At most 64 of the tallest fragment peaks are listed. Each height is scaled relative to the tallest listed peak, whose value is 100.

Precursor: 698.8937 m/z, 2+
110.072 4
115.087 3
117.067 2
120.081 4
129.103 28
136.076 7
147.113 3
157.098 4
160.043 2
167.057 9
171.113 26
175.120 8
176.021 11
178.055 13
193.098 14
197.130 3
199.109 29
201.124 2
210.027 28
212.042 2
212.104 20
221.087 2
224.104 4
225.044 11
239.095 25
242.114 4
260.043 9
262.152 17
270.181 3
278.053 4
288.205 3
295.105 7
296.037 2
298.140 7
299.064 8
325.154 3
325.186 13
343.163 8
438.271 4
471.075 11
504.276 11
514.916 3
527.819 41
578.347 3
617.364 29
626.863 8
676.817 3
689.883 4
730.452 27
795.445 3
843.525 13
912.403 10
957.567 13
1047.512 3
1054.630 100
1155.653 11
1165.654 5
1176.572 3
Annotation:
* 175.12 = y1 +R
* 262.15 = y2 +S
* 504.28 = y4 +LE
* 617.36 = y5 +I
* 730.45 = y6 +I
* 843.53 = y7 +L
* 957.57 = y8 +N
* 1054.63 = y9 +P
* 527.82 = y9++
* 1155.65 = y10 +T
* 578.35 = y10++
* 626.86 = y11++ +P
* 242.11 = b3 +GSP
* 343.16 = b4 +T
* 224.10 = b3-H2O
* 325.15 = b4-H2O
* 117.07 = a2
* 689.88 = prec-H2O++
* 171.11 = internal-PT-CO
* 199.11 = internal-PT
* 212.10 = internal-PN
* 325.19 = internal-PNL
* 438.27 = internal-PNLI
Peptide: GSPTPNLIILESR, probability 99%
Mods: none
Molecular formula: C61H105N17O20
Mass error: +0.5 ppm
Order taken from the database: G1-S2, L10-E11

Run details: The proteins underwent trypsin digestion. Source instrument: Q Exactive.